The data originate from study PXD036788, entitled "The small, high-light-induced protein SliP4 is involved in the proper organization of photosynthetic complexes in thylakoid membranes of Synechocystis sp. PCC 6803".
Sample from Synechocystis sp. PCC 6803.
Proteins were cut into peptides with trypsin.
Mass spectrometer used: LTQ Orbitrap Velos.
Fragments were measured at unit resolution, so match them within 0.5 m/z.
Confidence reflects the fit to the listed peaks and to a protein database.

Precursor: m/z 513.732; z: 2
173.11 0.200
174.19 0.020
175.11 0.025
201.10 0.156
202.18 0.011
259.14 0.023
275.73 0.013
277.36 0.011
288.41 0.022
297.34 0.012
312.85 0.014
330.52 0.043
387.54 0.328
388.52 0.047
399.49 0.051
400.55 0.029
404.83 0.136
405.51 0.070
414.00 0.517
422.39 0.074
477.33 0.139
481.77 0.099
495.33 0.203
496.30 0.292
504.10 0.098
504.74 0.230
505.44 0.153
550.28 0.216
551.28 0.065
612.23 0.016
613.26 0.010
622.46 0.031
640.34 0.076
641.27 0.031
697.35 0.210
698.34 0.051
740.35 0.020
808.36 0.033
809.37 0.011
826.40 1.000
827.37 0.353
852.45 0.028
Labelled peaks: 173.11 (a2), 175.11 (y1), 201.10 (b2), 387.54 (y3), 388.52 (y3 isotope), 404.83 (y6-H2O++), 414.00 (y6++), 477.33 (b4), 504.74 (prec-H2O++), 550.28 (y4), 551.28 (y4 isotope), 622.46 (b5-H2O), 640.34 (b5), 641.27 (b5 isotope), 697.35 (y5), 698.34 (y5 isotope), 808.36 (y6-H2O), 826.40 (y6), 827.37 (y6 isotope), 852.45 (b7)
Best hit: TVEM[Oxidation]YPDR, very strong
Modifications: oxidation on M4
Elemental formula: C43H67N11O16S
Monoisotopic mass: 1025.4488 Da
Share of listed intensity explained: 75%
Source protein: Sll1306 protein (sll1306, P73597)
Taxon: Synechocystis sp.
Measured neutral mass: 1025.449 Da